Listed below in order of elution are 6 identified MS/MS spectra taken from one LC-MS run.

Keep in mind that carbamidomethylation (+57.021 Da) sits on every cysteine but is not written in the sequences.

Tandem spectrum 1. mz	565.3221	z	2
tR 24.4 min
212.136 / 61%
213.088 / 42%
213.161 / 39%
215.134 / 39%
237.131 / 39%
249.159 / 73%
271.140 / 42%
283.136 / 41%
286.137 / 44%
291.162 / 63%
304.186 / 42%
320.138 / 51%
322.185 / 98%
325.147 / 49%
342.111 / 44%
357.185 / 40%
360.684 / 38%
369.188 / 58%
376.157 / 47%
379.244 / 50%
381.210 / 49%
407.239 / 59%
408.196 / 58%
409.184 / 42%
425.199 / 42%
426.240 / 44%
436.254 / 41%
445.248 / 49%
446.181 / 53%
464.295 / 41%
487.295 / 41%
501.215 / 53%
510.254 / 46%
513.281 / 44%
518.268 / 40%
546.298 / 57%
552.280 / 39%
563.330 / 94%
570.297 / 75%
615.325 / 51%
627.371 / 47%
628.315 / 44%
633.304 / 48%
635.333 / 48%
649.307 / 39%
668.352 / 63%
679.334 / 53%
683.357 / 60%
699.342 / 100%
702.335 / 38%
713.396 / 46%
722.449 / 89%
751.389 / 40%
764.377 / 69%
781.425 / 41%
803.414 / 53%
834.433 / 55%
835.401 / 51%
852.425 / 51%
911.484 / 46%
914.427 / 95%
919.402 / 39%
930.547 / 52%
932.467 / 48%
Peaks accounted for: y6 722.449, y8 +AH 930.547, b3 +AQA 271.140, b4 +H 408.196, b6 +LF 668.352, b7-H2O 751.389, b8-H2O 852.425
Proposed sequence: AQAHLFTTIK
How sure: 0.90

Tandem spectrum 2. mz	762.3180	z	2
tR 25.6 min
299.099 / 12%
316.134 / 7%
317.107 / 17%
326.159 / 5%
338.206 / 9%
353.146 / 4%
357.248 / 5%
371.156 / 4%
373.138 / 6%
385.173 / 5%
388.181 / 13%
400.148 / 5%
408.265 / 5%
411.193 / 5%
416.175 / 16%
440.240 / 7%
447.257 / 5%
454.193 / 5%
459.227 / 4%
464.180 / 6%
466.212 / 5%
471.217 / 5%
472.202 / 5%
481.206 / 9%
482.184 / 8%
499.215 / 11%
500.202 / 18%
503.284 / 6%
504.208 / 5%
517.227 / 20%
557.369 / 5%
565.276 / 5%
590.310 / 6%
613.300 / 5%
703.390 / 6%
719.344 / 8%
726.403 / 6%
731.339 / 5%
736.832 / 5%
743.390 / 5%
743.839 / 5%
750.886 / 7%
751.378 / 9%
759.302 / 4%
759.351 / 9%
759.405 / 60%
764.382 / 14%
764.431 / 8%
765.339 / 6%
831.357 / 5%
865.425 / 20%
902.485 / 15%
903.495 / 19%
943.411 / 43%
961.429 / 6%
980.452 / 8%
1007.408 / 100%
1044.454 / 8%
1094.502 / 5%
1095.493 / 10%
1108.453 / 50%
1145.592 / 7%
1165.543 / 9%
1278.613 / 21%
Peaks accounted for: y4 466.212, y5 +V 565.276, y9 1007.408, y9^2 504.208, y10 +T 1108.453, b3 +DSN 317.107, b4 +V 416.175, b5 +T 517.227, y9-CH4SO 943.411, y10-CH4SO 1044.454, b3-H2O 299.099, b5-H2O 499.215, b5-NH3 500.202, a4 388.181
Proposed sequence: DSNVTPDDDVSGM(ox)R
How sure: 0.90

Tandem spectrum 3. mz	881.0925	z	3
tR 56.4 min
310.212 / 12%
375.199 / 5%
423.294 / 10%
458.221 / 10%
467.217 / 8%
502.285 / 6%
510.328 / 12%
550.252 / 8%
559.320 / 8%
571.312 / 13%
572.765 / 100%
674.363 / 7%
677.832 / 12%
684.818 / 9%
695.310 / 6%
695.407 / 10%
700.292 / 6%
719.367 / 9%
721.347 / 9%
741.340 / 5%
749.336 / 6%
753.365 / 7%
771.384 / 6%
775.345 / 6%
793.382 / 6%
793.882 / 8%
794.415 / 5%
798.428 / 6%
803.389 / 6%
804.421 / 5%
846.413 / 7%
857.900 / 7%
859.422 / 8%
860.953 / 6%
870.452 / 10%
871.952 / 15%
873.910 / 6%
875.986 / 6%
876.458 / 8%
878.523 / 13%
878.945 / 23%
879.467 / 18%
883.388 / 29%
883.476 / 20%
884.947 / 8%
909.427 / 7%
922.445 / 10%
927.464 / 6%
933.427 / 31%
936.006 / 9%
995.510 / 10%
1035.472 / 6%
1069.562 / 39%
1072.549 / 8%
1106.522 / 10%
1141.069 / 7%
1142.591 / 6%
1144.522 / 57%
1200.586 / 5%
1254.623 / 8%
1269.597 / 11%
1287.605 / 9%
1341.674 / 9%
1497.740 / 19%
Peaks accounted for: y7 749.336, y9 +PS 933.427, y9^2 467.217, y11 +PN 1144.522, y11^2 572.765, y13^2 +PI 677.832, y14^2 +S 721.347, y16^2 +GS 793.382, y17^2 +E 857.900, b5 458.221, b6 +L 571.312, b8 +NL 798.428, b9 +E 927.464, b12 +EGS 1200.586, b13 +S 1287.605, b15 +PI 1497.740, b13-H2O 1269.597, y16^2 iso1 793.882
Proposed sequence: SDAALLNLEEGSSPIPNPSTAAEDSR
How sure: 0.90

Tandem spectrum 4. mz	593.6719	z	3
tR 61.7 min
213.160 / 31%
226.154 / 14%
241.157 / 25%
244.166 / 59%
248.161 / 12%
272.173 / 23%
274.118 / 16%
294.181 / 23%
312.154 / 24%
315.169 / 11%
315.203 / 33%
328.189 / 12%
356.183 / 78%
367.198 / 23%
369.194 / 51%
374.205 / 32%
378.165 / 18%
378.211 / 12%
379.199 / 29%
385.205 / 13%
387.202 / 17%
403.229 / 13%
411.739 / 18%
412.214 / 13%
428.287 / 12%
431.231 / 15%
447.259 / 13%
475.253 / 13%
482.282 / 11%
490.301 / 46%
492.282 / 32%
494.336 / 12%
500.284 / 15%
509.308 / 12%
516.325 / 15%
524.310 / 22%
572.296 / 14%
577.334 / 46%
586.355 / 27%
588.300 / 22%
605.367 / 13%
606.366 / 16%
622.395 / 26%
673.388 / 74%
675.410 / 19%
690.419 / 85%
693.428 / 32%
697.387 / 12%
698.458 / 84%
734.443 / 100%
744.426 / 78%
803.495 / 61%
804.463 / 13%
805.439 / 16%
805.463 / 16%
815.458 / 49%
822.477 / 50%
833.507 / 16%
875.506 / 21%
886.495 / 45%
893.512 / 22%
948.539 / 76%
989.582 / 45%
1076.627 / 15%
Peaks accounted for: y2 +PK 244.166, y3 +A 315.203, y4 +L 428.287, y6 +AS 586.355, y7 +S 673.388, y8 +A 744.426, y9 +A 815.458, y10 +A 886.495, b5 509.308, b6 +I 622.395, b7 +A 693.428, b8 +E 822.477, b9 +A 893.512, y2-H2O 226.154, y7-H2O^2 328.189, b4-H2O 378.211, b4-NH3 379.199, b5-NH3 492.282, b6-NH3 605.367, b7-H2O 675.410, b8-H2O 804.463, b8-NH3 805.439, b9-H2O 875.506, IAEA internal 385.205, PVALI internal 494.336
Proposed sequence: QPVALIAEAAAASASLAPK
How sure: 0.99

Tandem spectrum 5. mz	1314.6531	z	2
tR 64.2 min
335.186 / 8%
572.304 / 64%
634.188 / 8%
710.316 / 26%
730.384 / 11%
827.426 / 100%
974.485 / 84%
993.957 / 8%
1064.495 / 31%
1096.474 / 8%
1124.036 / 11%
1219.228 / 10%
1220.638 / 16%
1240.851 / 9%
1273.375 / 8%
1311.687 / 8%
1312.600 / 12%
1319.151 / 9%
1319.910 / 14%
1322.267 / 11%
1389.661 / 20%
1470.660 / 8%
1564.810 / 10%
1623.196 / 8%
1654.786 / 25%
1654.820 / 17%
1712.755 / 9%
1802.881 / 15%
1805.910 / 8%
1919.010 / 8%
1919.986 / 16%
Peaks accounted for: y5 572.304, y7 +SA 730.384, y8 +P 827.426, y9 +F 974.485, y11 +FV 1220.638, y15 1564.810, y19 1919.010, b6 710.316, b10 1064.495, b16 1654.820
Proposed sequence: YAAEFQPSAVASSVFVFPSAPQAEK
How sure: 0.90

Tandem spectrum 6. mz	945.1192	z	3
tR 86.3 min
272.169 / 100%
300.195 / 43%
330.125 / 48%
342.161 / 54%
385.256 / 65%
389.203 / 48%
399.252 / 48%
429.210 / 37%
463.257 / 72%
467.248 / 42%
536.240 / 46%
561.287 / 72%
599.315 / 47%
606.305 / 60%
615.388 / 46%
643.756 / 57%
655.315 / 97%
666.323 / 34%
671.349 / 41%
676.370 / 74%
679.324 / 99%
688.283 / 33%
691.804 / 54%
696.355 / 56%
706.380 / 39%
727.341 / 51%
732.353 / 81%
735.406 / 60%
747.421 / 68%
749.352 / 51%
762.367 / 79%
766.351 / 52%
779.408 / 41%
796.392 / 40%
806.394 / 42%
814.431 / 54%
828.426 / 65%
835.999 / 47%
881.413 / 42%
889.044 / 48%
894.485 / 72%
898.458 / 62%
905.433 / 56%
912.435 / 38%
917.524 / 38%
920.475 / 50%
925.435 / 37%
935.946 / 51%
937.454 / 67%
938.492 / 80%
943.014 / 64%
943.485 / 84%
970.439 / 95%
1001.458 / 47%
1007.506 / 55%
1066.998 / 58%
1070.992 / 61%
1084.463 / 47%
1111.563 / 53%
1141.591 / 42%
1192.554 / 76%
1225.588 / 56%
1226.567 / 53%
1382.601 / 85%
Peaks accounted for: y2 +PR 272.169, y3 +L 385.256, y5 +QY 676.370, y6 +A 747.421, y7 +F 894.485, y10 +DDT 1225.588, b12 1382.601, b12^2 691.804, b17^2 970.439, b19-NH3^2 1070.992
Proposed sequence: EYTHGFFSNVAEILDDTFAQYLPR
How sure: 0.90

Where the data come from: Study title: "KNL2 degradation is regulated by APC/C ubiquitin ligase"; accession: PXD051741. The sample was prepared from Arabidopsis thaliana. Experimental condition: extract: IgG bead affinity purification, in-gel tryptic digest. Digest: trypsin. These spectra were measured on maXis.